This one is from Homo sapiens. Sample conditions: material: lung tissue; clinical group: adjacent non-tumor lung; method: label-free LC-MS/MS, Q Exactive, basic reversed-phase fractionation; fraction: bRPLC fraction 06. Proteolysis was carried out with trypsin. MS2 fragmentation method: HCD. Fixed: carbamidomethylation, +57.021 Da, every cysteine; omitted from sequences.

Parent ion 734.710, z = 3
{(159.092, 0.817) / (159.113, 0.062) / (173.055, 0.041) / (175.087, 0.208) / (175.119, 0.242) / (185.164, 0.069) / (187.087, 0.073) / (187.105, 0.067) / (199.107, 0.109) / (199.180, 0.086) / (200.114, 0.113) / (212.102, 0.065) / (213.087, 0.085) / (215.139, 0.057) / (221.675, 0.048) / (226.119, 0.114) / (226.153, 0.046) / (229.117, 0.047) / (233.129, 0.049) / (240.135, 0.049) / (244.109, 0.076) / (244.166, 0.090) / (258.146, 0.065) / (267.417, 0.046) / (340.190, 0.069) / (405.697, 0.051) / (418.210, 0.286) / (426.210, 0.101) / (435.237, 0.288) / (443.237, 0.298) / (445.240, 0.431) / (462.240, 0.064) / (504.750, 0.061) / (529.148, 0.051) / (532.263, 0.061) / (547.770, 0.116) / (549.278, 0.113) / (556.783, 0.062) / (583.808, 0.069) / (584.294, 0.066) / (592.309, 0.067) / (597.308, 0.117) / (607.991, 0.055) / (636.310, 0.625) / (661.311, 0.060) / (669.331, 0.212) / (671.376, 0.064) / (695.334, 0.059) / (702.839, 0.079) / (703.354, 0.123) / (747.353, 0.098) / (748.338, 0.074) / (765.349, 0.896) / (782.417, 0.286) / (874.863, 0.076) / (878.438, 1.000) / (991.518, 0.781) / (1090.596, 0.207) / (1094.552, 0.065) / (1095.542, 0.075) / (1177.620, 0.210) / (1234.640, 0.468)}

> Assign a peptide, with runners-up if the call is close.
[Carbamyl]-RKDPELWGSVLLESNPYR
Match probability: 90%
Close rivals: none

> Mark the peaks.
878.438 = y7, 765.349 = y6, 159.092 = imm. W, 991.518 = y8, 636.310 = y5, 1234.640 = y11, 443.237 = b3, 435.237 = y3, 418.210 = y3-NH3, 782.417 = b6, 175.119 = y1, 669.331 = b5, 1177.620 = y10, 1090.596 = y9, 597.308 = b10-H2O²⁺, 547.770 = b9-H2O²⁺, 200.114 = b1, 549.278 = y4, 426.210 = b3-NH3, 213.087 = int(DP), 244.109 = int(WG), 212.102 = int(NP), 556.783 = b9²⁺, 504.750 = b8-NH3²⁺

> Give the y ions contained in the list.
y1, y3, y4, y5, y6, y7, y8, y9, y10 and y11.

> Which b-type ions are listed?
b1, b3, b5, b6 and b9.